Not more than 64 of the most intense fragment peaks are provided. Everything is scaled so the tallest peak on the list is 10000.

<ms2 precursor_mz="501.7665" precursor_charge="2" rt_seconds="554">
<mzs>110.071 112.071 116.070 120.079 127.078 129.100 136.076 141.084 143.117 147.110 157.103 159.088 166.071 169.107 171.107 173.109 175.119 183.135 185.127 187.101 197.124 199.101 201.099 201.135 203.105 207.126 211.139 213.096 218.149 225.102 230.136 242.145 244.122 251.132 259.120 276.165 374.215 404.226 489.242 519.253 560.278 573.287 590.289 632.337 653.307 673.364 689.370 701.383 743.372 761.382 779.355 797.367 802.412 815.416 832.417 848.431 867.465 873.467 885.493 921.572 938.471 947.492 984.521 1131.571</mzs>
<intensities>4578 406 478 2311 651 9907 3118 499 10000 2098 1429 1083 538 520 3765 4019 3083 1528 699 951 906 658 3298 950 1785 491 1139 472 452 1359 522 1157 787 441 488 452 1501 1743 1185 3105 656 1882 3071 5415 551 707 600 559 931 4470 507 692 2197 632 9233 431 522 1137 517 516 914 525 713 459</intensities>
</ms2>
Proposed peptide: IAEGIDQTR
Est. probability: 0.85
Competing matches: IAGEIDQTR, 0.05
The order of two neighbouring residues is in doubt.
Precursor mass error: +4.3 ppm
Explained intensity: 13%
Measured neutral mass: 1001.518 Da
Specificity: one end was not made by the enzyme
Peaks accounted for for the leading candidate: {"632.337": "y5+", "519.253": "y4+", "175.119": "y1+", "404.226": "y3+", "185.127": "b2+", "276.165": "y2+"}

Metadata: Cleavage enzyme: trypsin.